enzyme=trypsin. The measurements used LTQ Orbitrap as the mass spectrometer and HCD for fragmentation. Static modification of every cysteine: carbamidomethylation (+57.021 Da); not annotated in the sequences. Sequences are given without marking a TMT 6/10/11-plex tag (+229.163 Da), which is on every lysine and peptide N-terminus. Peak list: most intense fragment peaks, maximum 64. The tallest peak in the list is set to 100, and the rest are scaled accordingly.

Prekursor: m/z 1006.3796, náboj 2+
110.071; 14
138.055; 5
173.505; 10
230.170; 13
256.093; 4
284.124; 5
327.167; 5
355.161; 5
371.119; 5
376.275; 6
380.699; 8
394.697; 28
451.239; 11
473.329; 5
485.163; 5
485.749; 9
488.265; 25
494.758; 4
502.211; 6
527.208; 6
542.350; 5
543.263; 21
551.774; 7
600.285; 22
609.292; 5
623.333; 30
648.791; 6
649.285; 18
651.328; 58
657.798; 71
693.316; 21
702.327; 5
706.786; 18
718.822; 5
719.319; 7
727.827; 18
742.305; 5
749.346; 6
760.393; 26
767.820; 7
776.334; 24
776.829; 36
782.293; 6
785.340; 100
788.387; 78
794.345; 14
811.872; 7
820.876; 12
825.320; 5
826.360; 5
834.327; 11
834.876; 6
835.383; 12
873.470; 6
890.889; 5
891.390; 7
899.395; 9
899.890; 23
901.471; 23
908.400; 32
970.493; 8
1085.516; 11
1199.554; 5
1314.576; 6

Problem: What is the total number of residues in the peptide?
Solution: 15 amino acid residues.

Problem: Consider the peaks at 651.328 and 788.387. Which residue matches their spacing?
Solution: A residue mass of 137.059, that of histidine (H), matches the observed gap of 137.059.

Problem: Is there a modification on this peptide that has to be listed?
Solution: Yes, the peptide is modified: phosphorylation on S7 and phosphorylation on S12.

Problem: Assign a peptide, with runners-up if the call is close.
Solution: GSNYHLS[+79.9663]DNDAS[+79.9663]DVE [confident]

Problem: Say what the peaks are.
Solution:
788.387	b5
657.798	b10-98(2+)
651.328	b4
623.333	a4
760.393	a5
488.265	b3
901.471	b6
600.285	b9-98(2+)
693.316	b11-98(2+)
543.263	b8-98(2+)
706.786	b10(2+)
110.071	imm. H
230.170	intact tag
1085.516	b8-98
834.327	b13-98(2+)
485.749	b7-98(2+)
970.493	b7-98
502.211	y5-98
873.470	a6
1199.554	b9-98
742.305	b11(2+)